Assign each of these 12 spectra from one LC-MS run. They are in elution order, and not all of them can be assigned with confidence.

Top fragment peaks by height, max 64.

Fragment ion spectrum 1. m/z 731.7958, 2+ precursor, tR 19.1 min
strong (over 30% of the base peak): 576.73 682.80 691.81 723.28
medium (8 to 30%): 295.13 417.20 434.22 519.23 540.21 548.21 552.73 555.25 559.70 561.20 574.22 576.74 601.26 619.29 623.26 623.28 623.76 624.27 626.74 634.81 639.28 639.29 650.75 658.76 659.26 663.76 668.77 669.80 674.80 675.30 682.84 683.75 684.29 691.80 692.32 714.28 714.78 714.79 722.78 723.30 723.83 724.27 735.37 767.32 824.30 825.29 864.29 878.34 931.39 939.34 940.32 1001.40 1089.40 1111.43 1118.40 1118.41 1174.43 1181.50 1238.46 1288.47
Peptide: FYGRDYEY[+79.9663]NR - 90%; else FYGRDY[+79.9663]EYNR - 10%
Monoisotopic mass: 1461.5714 Da | Mass error: +3.8 ppm | Backbone bonds with an ion: 7 of 9 | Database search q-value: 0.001 | Stretches of unproven order: F1-Y2, Y6-E7
Peak identities, assuming the first:
- 824.30: y5
- 939.34: y6
- 548.21: y7(2+)
- 576.73: y8(2+)
- 639.29: b5
- 931.39: b7
- 1174.43: b8
- 1288.47: b9
- 682.80: p-98(2+)
- 722.78: p-18(2+)
- 723.28: p-17(2+)

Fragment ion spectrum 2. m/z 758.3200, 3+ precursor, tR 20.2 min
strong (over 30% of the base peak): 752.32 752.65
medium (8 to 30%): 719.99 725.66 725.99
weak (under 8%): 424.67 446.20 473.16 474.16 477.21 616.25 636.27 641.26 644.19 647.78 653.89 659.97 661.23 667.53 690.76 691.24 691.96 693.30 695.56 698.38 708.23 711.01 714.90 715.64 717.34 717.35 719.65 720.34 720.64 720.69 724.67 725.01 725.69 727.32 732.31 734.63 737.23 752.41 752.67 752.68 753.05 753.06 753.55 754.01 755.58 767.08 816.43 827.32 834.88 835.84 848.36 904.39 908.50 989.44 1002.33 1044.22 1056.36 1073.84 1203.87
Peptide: QAS[+79.9663]DKDDRPFQGEDVENSR - 55%; else anything else - 45%
Peak identities:
- 848.36: y7
- 717.34: y12(2+)
- 691.96: y17(3+)
- 715.64: y18(3+)
- 708.23: b6-17
- 725.66: p-98(3+)
- 752.32: p-18(3+)
- 752.65: p-17(3+)
- 725.99: p-98(3+) M+1

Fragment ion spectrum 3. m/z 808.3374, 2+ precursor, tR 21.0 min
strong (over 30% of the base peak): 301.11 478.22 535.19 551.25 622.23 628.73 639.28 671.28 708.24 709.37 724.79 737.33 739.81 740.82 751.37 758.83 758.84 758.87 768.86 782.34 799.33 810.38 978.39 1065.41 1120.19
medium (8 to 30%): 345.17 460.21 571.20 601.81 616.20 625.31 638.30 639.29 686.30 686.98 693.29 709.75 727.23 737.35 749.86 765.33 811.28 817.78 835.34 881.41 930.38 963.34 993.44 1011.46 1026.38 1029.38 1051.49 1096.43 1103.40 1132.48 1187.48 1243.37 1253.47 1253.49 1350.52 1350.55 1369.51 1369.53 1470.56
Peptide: HQGDLSSGY[+79.9663]LDDTK - 99%
Monoisotopic mass: 1614.6563 Da | Mass error: +2.4 ppm | Backbone bonds with an ion: 7 of 13 | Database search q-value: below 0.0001 | Stretches of unproven order: G3-L5, S7-G8, Y9-L10, D12-K14
Peak identities:
- 478.22: y4
- 978.39: y8
- 1065.41: y9
- 1350.55: y12
- 739.81: y13(2+)
- 551.25: b5
- 638.30: b6
- 782.34: b8
- 1253.49: b11
- 345.17: y3-18
- 460.21: y4-18
- 1350.52: b12-18
- 799.33: p-18(2+)
- 301.11: int QGD

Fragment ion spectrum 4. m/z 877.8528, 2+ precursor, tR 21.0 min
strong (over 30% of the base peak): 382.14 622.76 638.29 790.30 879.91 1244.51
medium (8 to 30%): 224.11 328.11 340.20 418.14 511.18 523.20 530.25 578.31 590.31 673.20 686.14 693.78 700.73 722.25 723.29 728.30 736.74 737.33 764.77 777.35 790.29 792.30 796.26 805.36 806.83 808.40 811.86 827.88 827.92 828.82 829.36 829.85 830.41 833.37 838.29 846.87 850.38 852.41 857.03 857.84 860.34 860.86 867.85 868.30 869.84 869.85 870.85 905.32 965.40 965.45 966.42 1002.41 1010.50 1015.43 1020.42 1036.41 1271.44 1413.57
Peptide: MSYEPNKDPY[+79.9663]GSMR - 85%; else anything else - 15%
Monoisotopic mass: 1753.6841 Da | Mass error: +4.0 ppm | Backbone bonds with an ion: 4 of 13 | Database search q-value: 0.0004 | Stretches of unproven order: M1-Y3, P5-K7, P9-R14
Peak identities:
- 790.30: y6
- 905.32: y7
- 1244.51: y10
- 622.76: y10(2+)
- 382.14: b3
- 511.18: b4
- 850.38: b7
- 965.40: b8
- 340.20: int PNK

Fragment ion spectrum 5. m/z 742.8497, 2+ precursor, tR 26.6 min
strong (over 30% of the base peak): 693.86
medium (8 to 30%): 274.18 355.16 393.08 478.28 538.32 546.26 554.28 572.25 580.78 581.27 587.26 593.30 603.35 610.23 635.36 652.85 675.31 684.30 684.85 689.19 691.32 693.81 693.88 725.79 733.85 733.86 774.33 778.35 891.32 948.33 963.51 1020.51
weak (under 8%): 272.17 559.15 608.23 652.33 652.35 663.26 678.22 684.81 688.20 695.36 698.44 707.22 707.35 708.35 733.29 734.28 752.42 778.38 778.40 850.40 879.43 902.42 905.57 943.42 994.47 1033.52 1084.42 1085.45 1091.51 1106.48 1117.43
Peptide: T[+79.9663]PVSGSLKS[+79.9663]PVPR - 98%
Monoisotopic mass: 1483.6837 Da | Mass error: +0.8 ppm | Backbone bonds with an ion: 6 of 12 | Stretches of unproven order: P2-V3, S6-K8, S9-V11, P12-R13
Peak identities:
- 272.17: y2
- 963.51: y8
- 1020.51: y9
- 554.28: y10(2+)
- 652.33: y12(2+)
- 850.40: b8
- 603.35: y12-98(2+)
- 752.42: b8-98
- 693.86: p-98(2+)
- 733.85: p-18(2+)

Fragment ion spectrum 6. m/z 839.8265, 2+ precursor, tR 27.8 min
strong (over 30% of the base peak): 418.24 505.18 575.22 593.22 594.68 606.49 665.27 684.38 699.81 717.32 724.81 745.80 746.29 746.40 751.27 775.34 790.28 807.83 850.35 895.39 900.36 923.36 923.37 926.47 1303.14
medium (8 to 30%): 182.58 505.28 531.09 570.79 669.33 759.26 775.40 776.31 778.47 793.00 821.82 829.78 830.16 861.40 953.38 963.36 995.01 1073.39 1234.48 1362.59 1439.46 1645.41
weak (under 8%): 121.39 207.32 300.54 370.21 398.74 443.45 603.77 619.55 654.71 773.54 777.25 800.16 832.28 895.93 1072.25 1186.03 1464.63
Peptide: STQEM[+15.9949]YFY[+79.9663]DGVSR - 90%
Monoisotopic mass: 1677.6382 Da | Mass error: +0.1 ppm | Backbone bonds with an ion: 4 of 12 | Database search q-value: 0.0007 | Stretches of unproven order: S1-M5, Y8-D9, G10-R13
Peak identities:
- 418.24: y4
- 776.31: y6
- 923.36: y7
- 593.22: b5
- 759.26: y6-17
- 575.22: b5-18
- 807.83: p-64(2+)

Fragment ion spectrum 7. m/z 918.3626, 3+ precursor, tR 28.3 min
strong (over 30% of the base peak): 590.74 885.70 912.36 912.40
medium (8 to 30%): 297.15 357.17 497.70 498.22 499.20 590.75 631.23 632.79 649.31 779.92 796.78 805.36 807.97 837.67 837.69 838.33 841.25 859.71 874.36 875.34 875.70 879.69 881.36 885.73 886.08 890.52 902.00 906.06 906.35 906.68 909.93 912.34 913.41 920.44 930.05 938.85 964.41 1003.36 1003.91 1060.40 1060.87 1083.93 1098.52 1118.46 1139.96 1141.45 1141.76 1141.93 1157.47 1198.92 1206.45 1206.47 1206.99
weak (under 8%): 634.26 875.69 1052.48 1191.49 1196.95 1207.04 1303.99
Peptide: ENVEYIEREES[+79.9663]DGEY[+79.9663]DEFGRK - 60%; else ENVEY[+79.9663]IEREESDGEY[+79.9663]DEFGRK - 25%
Peak identities, assuming the first:
- 497.70: y7(2+)
- 590.74: y9(2+)
- 938.85: y14(2+)
- 1003.36: y15(2+)
- 1141.45: y17(2+)
- 875.34: y20(3+)
- 1303.99: b20(2+)
- 1196.95: y18-18(2+)
- 885.70: p-98(3+)
- 912.36: p-18(3+)

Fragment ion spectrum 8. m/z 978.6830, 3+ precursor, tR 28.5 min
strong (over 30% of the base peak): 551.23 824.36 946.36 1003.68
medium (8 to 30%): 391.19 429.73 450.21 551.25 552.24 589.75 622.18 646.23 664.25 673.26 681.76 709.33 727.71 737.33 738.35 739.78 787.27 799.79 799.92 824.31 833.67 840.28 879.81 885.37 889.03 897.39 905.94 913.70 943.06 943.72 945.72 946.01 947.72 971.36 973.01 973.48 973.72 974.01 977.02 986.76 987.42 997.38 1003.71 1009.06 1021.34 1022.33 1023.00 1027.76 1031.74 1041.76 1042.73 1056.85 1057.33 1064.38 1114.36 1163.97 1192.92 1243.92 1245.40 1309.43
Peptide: RYEPYGMY[+79.9663]SDDDANS[+79.9663]DASSVC[+57.0215]SER - 50%; else RYEPYGMYS[+79.9663]DDDANS[+79.9663]DASSVC[+57.0215]SER - 20%; else RYEPYGMY[+79.9663]S[+79.9663]DDDANSDASSVC[+57.0215]SER - 15%; else anything else - 15%
Peak identities, assuming the first:
- 391.19: y3
- 551.23: y4
- 737.33: y6
- 824.36: y7
- 646.23: y11(2+)
- 681.76: y12(2+)
- 709.33: b5
- 897.39: b7
- 1064.38: y19-98(2+)
- 946.01: p-98(3+)
- 973.01: p-17(3+)

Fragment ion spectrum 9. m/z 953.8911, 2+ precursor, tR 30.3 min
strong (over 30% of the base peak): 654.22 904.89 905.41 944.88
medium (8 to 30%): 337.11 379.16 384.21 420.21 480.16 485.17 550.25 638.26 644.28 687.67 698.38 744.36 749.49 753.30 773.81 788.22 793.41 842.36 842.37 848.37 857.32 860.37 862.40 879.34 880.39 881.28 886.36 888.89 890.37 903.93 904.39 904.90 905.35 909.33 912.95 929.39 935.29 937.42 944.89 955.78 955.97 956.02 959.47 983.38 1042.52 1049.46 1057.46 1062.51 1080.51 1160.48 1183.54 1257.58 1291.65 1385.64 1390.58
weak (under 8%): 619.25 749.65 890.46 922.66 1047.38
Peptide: HC[+57.0215]GYTQLS[+79.9663]PFSEDSAK - 85%; else anything else - 15%
Monoisotopic mass: 1905.7604 Da | Mass error: +3.8 ppm | Backbone bonds with an ion: 4 of 15 | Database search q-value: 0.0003 | Stretches of unproven order: H1-Q6, P9-E12, D13-K16
Peak identities:
- 420.21: y4
- 880.39: y8
- 1047.38: y9
- 1160.48: y10
- 860.37: b7
- 619.25: y6-17
- 862.40: y8-18
- 1062.51: y10-98
- 337.11: b3-18
- 842.37: b7-18
- 929.39: b8-98
- 904.90: p-98(2+)
- 944.88: p-18(2+)

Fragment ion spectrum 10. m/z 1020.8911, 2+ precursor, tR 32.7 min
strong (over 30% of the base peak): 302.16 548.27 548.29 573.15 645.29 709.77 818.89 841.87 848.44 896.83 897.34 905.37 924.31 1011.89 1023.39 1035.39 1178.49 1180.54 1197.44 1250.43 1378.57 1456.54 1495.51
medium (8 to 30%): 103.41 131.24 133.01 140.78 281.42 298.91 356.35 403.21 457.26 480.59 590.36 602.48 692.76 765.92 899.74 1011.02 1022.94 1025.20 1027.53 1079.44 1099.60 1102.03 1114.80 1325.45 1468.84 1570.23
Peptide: FTAVEDQYYC[+57.0215]VDC[+57.0215]Y[+79.9663]K - 45%; else FTAVEDQY[+79.9663]YC[+57.0215]VDC[+57.0215]YK - 25%; else FTAVEDQYY[+79.9663]C[+57.0215]VDC[+57.0215]YK - 15%
Peak identities, assuming the first:
- 924.31: y6
- 1250.43: y8
- 896.83: y13(2+)
- 548.27: b5
- 645.29: b6-18
- 1011.89: p-18(2+)
- 897.34: y13(2+) M+1

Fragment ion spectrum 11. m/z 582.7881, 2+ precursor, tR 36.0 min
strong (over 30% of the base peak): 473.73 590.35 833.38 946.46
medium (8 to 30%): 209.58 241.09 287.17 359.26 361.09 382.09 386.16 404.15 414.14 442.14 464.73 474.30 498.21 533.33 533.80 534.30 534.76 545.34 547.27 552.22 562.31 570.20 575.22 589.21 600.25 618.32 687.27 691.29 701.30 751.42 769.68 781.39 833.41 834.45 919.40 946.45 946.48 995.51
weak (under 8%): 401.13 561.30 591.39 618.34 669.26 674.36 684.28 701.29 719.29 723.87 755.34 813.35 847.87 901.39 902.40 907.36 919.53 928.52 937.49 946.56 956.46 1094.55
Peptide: AFIY[+79.9663]GSSLVK - 99%
Monoisotopic mass: 1163.5628 Da | Mass error: -1.0 ppm | Backbone bonds with an ion: 8 of 9 | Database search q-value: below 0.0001 | Stretches of unproven order: V9-K10
Peak identities:
- 359.26: y3
- 533.33: y5
- 590.35: y6
- 833.38: y7
- 946.46: y8
- 473.73: y8(2+)
- 547.27: y9(2+)
- 575.22: b4
- 719.29: b6
- 919.40: b8
- 464.73: y8-18(2+)
- 901.39: b8-18
- 533.80: p-98(2+)
- 414.14: int IY[+79.9663]G

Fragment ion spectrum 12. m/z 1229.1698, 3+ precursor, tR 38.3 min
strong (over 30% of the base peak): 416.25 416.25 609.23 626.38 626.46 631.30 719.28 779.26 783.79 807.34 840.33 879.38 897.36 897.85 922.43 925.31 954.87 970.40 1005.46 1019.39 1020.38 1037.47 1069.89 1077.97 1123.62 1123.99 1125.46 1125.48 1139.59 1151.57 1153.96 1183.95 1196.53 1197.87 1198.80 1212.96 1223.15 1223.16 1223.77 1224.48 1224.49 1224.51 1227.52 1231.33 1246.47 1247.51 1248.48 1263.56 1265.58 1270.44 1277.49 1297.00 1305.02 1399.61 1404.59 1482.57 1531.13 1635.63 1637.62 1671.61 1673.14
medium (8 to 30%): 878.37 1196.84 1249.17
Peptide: YMAENPTAGVVQEEEEDNLEY[+79.9663]DS[+79.9663]DGNPIAPTK - 90%
Monoisotopic mass: 3684.4740 Da | Mass error: +3.7 ppm | Backbone bonds with an ion: 12 of 31 | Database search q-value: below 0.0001 | Stretches of unproven order: Y1-N5, P6-T7, G9-Q12, Y21-N26, P27-I28, A29-K32
Peak identities:
- 416.25: y4
- 626.38: y6
- 719.28: y12(2+)
- 783.79: y13(2+)
- 840.33: y14(2+)
- 897.36: y15(2+)
- 954.87: y16(2+)
- 1019.39: y17(2+)
- 1212.96: y20(2+)
- 1404.59: y24(2+)
- 609.23: b5
- 807.34: b7
- 878.37: b8
- 970.40: y17-98(2+)
- 1196.53: p-98(3+)
- 1223.16: p-18(3+)

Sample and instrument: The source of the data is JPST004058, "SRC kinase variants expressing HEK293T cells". The sample derives from Homo sapiens. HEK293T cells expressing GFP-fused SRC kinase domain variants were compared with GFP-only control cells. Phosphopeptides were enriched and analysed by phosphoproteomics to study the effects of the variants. Sample conditions: strain: HEK293T; material: cell lysate; extract: TiO2 phosphopeptide enrichment. Enzyme used for proteolysis: trypsin.